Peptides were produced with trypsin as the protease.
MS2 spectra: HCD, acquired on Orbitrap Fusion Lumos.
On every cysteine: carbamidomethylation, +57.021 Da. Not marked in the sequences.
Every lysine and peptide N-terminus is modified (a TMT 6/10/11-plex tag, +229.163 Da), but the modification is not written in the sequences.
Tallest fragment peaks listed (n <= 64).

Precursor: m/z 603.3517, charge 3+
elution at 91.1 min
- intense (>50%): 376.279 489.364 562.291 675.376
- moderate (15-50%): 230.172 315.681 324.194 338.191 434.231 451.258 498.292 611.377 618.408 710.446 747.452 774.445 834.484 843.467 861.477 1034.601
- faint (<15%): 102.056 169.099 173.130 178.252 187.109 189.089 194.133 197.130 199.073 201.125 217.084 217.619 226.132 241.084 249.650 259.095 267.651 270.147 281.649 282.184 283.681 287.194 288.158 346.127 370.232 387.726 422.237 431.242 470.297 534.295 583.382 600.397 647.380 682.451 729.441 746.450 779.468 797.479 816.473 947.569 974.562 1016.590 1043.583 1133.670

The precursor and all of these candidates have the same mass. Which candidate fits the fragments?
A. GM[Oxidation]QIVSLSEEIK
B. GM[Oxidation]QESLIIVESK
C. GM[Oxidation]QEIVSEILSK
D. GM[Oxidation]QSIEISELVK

Which one? A, GM[Oxidation]QIVSLSEEIK.

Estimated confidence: very high, 99%
Peak labels:
Imm-E: 102.06
internal VS-H2O: 169.10
internal SL-CO: 173.13
internal VS: 187.11
internal SE-CO: 189.09
internal SE-H2O: 199.07
internal SL: 201.13
internal SE: 217.08
whole tag: 230.17
internal EE-H2O: 241.08
internal EE: 259.10
internal SLS-H2O: 270.15
b1: 287.19
internal SLS: 288.16
internal SEE: 346.13
b2-CH4SO: 370.23
y1: 376.28
b2: 434.23
y2: 489.36
b3-CH4SO: 498.29
a3: 534.30
b3: 562.29
y3-H2O: 600.40
b4-CH4SO: 611.38
y3: 618.41
a4: 647.38
b4: 675.38
b5-CH4SO: 710.45
y4-H2O: 729.44
a5: 746.45
y4: 747.45
b5: 774.45
b6-CH4SO: 797.48
y5-H2O: 816.47
y5: 834.48
b6-H2O: 843.47
b6: 861.48
y6: 947.57
b7: 974.56
y7-H2O: 1016.59
y7: 1034.60
b8-H2O: 1043.58
y8: 1133.67